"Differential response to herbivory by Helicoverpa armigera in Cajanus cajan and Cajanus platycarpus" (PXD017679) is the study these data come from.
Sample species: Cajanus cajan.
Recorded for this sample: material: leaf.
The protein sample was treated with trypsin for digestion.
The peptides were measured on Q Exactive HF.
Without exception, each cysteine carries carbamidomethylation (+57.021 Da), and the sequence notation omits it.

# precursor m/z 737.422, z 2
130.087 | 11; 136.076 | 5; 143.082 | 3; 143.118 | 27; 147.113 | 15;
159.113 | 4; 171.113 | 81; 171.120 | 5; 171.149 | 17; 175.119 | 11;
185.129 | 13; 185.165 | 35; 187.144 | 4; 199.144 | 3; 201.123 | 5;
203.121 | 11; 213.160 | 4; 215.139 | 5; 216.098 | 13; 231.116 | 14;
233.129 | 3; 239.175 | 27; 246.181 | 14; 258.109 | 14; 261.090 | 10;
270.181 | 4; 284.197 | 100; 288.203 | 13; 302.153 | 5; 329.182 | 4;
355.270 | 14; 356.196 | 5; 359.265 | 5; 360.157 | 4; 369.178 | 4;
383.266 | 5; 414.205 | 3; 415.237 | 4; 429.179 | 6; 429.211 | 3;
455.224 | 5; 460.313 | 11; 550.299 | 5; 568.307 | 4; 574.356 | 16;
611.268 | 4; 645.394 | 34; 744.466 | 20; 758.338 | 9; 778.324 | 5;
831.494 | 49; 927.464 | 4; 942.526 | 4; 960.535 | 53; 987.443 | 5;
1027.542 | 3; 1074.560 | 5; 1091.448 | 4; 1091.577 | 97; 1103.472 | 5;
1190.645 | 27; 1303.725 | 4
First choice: VALVMESVANTLVK
Est. probability: 0.99
Modified residues: none
Formula: C65H116N16O20S
Calculated monoisotopic mass: 1472.8273 Da
Cleavages seen: 12 of 13
Organism: Cajanus cajan
Residues whose order the peaks leave open: V1-A2
Interpreted peaks: {"b_3": 284.197, "y_10": 1091.577, "b_2": 171.113, "y_9": 960.535, "y_8": 831.494, "internal-LV-CO": 185.165, "y_6": 645.394, "a_2": 143.118, "y_11": 1190.645, "y_7": 744.466, "y_5": 574.356, "y_1": 147.113, "a_4": 355.270, "internal-VM": 231.116, "y_2": 246.181, "internal-AL": 185.129, "internal-NT": 216.098, "internal-VM-CO": 203.121, "y_1-NH3": 130.087, "y_4": 460.313, "internal-ME": 261.090, "b_4": 383.266, "y_3": 359.265, "internal-TL": 215.139, "y_12": 1303.725, "internal-ALVM": 415.237, "y_9-H2O": 942.526, "internal-VME": 360.157, "internal-TL-CO": 187.144, "internal-LV": 213.160, "internal-NTL": 329.182}